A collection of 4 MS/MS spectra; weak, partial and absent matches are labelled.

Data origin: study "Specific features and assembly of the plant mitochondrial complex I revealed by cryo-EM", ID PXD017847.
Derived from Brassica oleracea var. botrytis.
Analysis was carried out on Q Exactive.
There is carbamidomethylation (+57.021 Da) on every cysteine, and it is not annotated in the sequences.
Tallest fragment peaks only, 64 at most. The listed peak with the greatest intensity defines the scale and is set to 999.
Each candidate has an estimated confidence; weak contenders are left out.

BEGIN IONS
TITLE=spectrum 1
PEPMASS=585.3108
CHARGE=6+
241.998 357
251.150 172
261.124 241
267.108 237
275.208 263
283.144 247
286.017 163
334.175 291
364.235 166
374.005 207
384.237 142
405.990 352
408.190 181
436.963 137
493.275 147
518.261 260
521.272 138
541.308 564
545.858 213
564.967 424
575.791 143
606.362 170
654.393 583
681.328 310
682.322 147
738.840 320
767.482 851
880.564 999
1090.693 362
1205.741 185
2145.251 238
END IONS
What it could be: not identified

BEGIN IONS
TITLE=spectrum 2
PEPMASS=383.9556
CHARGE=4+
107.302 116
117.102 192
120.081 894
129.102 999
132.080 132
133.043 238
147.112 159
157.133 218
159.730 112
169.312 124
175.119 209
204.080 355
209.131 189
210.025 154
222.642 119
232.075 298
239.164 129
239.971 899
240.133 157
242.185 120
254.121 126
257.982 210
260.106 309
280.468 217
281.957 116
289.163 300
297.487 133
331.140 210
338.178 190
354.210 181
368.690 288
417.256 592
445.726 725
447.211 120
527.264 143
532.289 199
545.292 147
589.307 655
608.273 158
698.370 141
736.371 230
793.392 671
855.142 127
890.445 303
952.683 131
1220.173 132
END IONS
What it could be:
1. VCAIKAPGFGDNRK: high
Ion assignments: y1-H2O = 129.102; immonium F = 120.081; y8++ = 445.726; y7 = 793.392; y5 = 589.307; y3 = 417.256; int. CA-CO = 204.080; b2 = 260.106; y8 = 890.445; int. CA = 232.075; y6++ = 368.690; immonium C(cam) = 133.043; y6 = 736.371; b3 = 331.140; y3++ = 209.131; int. KAPG = 354.210; y1 = 147.112; y10++ = 545.292; y8+++ = 297.487; int. IK = 242.185

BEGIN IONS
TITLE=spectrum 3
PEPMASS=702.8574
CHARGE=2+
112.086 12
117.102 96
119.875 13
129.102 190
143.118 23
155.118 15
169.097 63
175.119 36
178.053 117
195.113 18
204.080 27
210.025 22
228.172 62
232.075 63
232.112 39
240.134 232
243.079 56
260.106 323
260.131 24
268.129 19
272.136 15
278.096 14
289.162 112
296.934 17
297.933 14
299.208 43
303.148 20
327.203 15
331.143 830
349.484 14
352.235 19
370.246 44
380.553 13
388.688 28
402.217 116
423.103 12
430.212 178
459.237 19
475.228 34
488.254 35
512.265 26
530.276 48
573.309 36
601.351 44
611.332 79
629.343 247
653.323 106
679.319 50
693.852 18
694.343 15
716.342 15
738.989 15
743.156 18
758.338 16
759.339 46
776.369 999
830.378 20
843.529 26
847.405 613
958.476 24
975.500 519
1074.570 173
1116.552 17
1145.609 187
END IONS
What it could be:
1. VCAVKAPGFGENR: high
Ion assignments: y7 = 776.369; b3 = 331.143; y8 = 847.405; y9 = 975.500; b2 = 260.106; b6 = 629.343; y11 = 1145.609; b4 = 430.212; y10 = 1074.570; a4 = 402.217; y2 = 289.162; y12++ = 653.323; b6-H2O = 611.332; int. CA = 232.075; int. AP = 169.097; int. VK = 228.172; y6 = 679.319; y7-NH3 = 759.339; int. AVKA = 370.246; a6 = 601.351; int. AVK = 299.208; a2 = 232.112; y11++ = 573.309; y1 = 175.119; y9++ = 488.254; y4 = 475.228; y7++ = 388.688; int. CA-CO = 204.080; y9-NH3 = 958.476; a3 = 303.148; y8-NH3 = 830.378; int. CAVK = 459.237; parent-H2O++ = 693.852; b11 = 1116.552; y2-NH3 = 272.136; parent-NH3++ = 694.343; immonium R-NH3 = 112.086

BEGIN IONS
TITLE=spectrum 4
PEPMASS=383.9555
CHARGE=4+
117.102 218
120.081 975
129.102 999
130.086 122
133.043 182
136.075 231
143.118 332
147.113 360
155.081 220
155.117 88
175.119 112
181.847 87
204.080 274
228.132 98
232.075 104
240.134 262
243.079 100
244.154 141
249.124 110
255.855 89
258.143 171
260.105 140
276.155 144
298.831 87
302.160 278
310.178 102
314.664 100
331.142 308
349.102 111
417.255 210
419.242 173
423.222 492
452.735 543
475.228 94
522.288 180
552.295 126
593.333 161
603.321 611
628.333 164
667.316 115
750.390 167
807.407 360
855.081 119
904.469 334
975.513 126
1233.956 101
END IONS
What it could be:
1. VCAVKAPGFGENRK: high
Ion assignments: y1-H2O = 129.102; immonium F = 120.081; y5 = 603.321; y8++ = 452.735; y7 = 807.407; y1 = 147.113; y8 = 904.469; b3 = 331.142; y5++ = 302.160; int. CA-CO = 204.080; int. PG = 155.081; y3 = 417.255; immonium C(cam) = 133.043; y6 = 750.390; y11-NH3++ = 593.333; b2 = 260.105; y9 = 975.513; y10++ = 552.295; y1-NH3 = 130.086; int. CA = 232.075